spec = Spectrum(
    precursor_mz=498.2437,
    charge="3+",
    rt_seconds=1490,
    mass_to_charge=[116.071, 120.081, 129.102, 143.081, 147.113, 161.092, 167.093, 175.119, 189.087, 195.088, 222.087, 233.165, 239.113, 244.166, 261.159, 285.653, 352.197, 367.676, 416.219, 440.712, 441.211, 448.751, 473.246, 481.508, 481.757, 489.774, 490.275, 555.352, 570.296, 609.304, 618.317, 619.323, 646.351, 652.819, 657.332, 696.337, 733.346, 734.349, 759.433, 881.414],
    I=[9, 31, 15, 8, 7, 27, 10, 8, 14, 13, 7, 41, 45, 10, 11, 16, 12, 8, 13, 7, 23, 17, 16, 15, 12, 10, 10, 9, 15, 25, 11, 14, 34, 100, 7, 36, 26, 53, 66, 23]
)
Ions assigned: y1 +R 175.119, y5 473.246, y6 +P 570.296, y6^2+ 285.653, y7 +S 657.332, y12^2+ 609.304, y13^2+ +S 652.819, y14^2+ +S 696.337, b2 +TS 189.087, a2 161.092, immonium F 120.081
Likeliest peptide: TSSGFRAESPGPGSR
ID confidence: 0.99
Mods: none
Precursor mass error: +1.8 ppm
Explained intensity: 35%
Cleavages seen: 7 of 14
Protein's organism: Mus musculus
Observed mass: 1491.709 Da
Stretches of unproven order: G4-E8, G11-S14

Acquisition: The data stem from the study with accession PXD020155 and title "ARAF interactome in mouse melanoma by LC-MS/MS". Sample species: Mus musculus. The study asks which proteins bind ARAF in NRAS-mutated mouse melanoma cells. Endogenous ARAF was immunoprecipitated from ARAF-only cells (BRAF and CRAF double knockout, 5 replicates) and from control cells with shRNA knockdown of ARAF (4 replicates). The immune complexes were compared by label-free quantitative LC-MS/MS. Experimental condition: strain: NRAS-mutated mouse melanoma cells; material: cultured melanoma cells; medium: HAM F-12 with 10% fetal bovine serum; extract: anti-ARAF immunoprecipitation, on-bead tryptic digest. For digestion, trypsin was used. Recorded with HCD fragmentation (instrument: Q Exactive HF-X).